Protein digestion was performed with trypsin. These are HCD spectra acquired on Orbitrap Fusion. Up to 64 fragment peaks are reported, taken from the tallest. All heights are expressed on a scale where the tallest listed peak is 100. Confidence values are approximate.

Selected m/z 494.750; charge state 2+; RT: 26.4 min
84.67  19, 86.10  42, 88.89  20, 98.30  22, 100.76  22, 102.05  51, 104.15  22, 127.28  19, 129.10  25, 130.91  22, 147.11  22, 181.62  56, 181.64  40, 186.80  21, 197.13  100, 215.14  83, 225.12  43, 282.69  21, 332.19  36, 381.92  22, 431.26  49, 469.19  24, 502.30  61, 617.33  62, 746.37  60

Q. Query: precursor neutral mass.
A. Computed: 987.485 Da. Method: (m/z − 1.00728) × 2.

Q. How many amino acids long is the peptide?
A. Number of residues: 9.

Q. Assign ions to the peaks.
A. 147.11 is y1, 332.19 is y3, 431.26 is y4, 502.30 is y5, 617.33 is y6, 746.37 is y7, 129.10 is y1-18, 225.12 is b2-18, 469.19 is b4-18, 102.05 is a1, 215.14 is a2, 86.10 is L/I immonium

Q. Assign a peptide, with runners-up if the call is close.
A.
  ELEDAVNAK	0.99